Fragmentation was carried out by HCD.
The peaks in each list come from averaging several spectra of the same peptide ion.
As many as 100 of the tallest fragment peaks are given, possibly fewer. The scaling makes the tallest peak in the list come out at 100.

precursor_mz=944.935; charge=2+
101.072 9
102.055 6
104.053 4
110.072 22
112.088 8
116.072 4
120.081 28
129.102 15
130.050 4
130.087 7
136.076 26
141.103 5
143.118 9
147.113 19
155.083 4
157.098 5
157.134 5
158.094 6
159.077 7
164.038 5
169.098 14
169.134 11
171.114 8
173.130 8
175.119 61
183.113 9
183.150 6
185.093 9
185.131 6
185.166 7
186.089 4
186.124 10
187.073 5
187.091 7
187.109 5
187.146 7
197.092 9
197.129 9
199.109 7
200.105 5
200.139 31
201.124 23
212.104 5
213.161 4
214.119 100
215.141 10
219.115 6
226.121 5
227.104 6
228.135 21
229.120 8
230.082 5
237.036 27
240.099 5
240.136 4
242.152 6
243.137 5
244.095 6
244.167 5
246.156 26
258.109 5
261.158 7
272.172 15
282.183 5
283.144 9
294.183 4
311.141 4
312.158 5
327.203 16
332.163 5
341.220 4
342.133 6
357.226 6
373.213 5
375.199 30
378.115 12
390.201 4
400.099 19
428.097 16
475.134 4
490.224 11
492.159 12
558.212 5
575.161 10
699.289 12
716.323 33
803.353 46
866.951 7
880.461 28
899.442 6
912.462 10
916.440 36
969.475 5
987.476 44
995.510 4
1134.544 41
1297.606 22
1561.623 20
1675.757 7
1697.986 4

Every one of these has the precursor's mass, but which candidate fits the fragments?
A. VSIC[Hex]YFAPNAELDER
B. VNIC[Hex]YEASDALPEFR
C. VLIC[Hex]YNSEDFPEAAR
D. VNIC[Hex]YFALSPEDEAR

Answer D: VNIC[Hex]YFALSPEDEAR. Tally of matched b and y ions: 2 for A, 6 for B, 3 for C and 13 for D.

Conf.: almost certain, 99%
Ion assignments: 102.055 [Imm-E], 112.088 [Imm-R-NH3], 120.081 [Imm-F], 136.076 [Imm-Y], 157.098 [int SP-CO], 157.134 [int AL-CO], 158.094 [y1-NH3], 173.130 [int LS-CO], 175.119 [y1], 183.113 [int LS-H2O], 185.093 [int SP], 185.131 [int AL], 186.124 [a2], 197.092 [b2-NH3], 199.109 [int PE-CO], 200.139 [int NI-CO], 201.124 [int LS], 214.119 [b2], 219.115 [int FA], 227.104 [int PE], 228.135 [int NI], 246.156 [y2], 283.144 [int YF-CO], 311.141 [int YF], 327.203 [b3], 342.133 [int PED], 375.199 [y3], 490.224 [y4], 699.289 [y6-NH3], 716.323 [y6], 803.353 [y7], 916.440 [y8], 987.476 [y9], 1134.544 [y10], 1297.606 [y11], 1675.757 [y13]